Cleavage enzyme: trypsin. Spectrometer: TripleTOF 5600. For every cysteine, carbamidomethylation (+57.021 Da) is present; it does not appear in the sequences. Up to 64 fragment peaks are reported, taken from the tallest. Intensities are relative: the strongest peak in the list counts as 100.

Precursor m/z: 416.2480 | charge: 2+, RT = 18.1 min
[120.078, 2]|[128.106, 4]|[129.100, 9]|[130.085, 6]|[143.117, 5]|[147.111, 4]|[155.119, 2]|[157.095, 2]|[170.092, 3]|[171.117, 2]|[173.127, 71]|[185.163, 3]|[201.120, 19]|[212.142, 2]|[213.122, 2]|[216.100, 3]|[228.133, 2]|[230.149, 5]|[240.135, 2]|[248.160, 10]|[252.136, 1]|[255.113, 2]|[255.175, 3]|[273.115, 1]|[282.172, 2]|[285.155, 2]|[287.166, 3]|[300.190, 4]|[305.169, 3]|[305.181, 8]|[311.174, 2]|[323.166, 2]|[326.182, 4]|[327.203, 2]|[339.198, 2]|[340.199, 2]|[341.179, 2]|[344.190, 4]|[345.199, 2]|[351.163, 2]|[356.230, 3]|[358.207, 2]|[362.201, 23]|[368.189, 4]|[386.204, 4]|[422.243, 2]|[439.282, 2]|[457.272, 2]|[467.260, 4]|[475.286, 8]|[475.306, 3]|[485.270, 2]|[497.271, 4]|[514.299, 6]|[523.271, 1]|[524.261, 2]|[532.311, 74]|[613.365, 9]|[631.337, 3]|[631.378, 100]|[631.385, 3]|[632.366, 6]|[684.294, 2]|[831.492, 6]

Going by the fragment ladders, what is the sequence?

With m/z 416.2480 and charge 2+, the precursor has a neutral mass of 830.481 Da.

y series read C-terminus first; origin at water plus a proton (19.018):
y1 147.111: +128.093 = K
y2 248.160: +101.049 = T
y3 305.181: +57.021 = G
y4 362.201: +57.020 = G
y5 475.286: +113.085 = L/I
y6 532.311: +57.025 = G
y7 631.378: +99.067 = V
Interval from the last y ion to the full peptide (MH+): 200.11 = perhaps L/I + S, or T + V (order unknown)

b series, read from the N-terminus, beginning at a proton (1.007):
b2 201.120: +200.113 = perhaps L/I + S, or T + V (order unknown)
b3 300.190: +99.070 = V

The steps fix (200.113 Da)VGLGGTK, where a mass stands for residues that they leave open. L stands for leucine or isoleucine, which have the same mass.

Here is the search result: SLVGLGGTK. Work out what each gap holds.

- SL: calculated 200.116, observed 200.113
Peptide mass: 830.486 Da (calculated).

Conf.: high
Fragment matches: 631.378 = y7, 532.311 = y6, 173.127 = a2, 362.201 = y4, 201.120 = b2, 248.160 = y2, 129.100 = y1-H2O, 613.365 = y7-H2O, 475.286 = y5, 305.181 = y3, 514.299 = y6-H2O, 130.085 = y1-NH3, 831.492 = parent, 230.149 = y2-H2O, 344.190 = y4-H2O, 147.111 = y1, 300.190 = b3, 287.166 = y3-H2O, 457.272 = y5-H2O, 228.133 = int GLG, 285.155 = int GLGG, 327.203 = int VGLG, 339.198 = b4-H2O, 157.095 = int VG